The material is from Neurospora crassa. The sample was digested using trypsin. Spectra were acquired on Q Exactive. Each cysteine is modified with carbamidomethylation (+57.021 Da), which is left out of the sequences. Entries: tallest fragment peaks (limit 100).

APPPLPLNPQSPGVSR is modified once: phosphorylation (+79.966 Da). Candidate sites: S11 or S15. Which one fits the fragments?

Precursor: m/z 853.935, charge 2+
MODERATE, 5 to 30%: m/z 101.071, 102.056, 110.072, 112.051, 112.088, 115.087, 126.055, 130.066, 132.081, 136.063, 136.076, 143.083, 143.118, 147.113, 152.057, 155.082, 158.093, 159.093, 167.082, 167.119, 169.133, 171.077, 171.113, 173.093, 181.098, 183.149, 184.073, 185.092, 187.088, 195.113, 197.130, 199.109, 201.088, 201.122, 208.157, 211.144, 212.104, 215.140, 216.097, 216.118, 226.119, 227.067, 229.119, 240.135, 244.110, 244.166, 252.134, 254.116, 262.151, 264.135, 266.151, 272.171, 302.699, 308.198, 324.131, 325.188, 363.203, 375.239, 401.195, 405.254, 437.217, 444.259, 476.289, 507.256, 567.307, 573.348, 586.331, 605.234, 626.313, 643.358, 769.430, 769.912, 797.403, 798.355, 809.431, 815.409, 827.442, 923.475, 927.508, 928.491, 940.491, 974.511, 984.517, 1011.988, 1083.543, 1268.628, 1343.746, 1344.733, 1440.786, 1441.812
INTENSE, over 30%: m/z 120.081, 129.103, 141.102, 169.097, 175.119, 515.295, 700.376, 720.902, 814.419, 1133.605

The fragment evidence, y2 at 262.151 and y5 at 515.295, agrees with S11 but not with S15. With the modification at S11, the peptide reads APPPLPLNPQS(+79.97)PGVSR.

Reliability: very high, 99%
Fragment annotation: 175.119 -> y1, 262.151 -> y2, 515.295 -> y5, 169.097 -> b2, 266.151 -> b3, 363.203 -> b4, 476.289 -> b5, 573.348 -> b6, 158.093 -> y1-NH3, 809.431 -> y8-H3PO4, 923.475 -> y9-H3PO4, 1133.605 -> y11-H3PO4, 567.307 -> y11-H3PO4^2, 1343.746 -> y13-H3PO4, 1440.786 -> y14-H3PO4, 720.902 -> y14-H3PO4^2, 769.430 -> y15-H3PO4^2, 141.102 -> a2, 308.198 -> int PPL, 325.188 -> int PLN, 101.071 -> Q immonium, 112.088 -> R-NH3 immonium